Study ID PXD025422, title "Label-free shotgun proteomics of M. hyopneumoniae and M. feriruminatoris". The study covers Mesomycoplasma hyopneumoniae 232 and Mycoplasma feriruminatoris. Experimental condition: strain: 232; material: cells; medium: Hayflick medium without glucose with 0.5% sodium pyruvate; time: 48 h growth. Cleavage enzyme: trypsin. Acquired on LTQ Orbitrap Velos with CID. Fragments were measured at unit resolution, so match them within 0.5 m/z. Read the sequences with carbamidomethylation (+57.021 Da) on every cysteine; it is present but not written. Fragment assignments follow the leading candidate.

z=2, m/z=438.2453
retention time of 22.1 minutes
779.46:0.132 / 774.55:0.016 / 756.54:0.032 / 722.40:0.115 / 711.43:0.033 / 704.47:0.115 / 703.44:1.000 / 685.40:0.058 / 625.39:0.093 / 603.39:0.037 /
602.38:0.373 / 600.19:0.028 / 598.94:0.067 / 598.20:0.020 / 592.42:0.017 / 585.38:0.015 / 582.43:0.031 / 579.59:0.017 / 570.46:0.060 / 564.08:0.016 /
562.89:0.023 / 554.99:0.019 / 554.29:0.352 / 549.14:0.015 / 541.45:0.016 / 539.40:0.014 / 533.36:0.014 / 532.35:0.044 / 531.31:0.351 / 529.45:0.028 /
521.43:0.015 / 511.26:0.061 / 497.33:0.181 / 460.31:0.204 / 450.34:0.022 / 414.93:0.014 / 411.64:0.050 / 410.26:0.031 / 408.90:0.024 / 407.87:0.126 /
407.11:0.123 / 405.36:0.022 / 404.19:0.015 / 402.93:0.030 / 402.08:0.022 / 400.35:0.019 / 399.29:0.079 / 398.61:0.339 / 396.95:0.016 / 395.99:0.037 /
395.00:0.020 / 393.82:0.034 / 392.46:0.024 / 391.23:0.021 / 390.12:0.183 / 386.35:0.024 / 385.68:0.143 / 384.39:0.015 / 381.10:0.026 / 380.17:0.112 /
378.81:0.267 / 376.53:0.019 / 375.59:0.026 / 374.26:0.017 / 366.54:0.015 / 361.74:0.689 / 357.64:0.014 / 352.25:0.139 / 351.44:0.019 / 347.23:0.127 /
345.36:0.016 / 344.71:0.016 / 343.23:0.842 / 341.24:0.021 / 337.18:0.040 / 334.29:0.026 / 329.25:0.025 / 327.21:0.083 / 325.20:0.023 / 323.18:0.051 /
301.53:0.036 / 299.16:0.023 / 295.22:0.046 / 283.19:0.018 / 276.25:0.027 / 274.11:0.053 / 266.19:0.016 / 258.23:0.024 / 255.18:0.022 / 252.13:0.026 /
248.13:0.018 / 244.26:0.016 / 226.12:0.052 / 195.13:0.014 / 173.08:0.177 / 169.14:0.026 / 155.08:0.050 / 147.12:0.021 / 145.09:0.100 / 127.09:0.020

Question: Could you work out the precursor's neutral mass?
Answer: The calculation (m/z − 1.00728) × 2 returns 874.476 Da.

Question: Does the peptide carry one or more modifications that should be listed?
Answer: No.

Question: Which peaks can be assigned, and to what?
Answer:
y7	703.44
y7-H2O++	343.23
y6	602.38
y5	531.31
y8-H2O++	378.81
y4	460.31
b2	173.08
y7++	352.25
y3	347.23
y7 isotope	704.47
a2	145.09
b4-H2O	327.21
b6-H2O	511.26
y7-H2O	685.40
b3	274.11
b2-H2O	155.08
y5 isotope	532.35
y6 isotope	603.39
b8-H2O	711.43
y8-H2O	756.54
b7-H2O	582.43
b6	529.45
y2	276.25
y3-H2O	329.25
y1	147.12

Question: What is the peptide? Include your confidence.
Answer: TATAAIAEK
Match confidence: 0.99

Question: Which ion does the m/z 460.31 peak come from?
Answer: The signal at m/z 460.31 is annotated y4: the last 4 residues (IAEK), charge 1+.

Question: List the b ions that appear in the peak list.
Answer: b2, b3 and b6.

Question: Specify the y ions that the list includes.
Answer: y1, y2, y3, y4, y5, y6 and y7.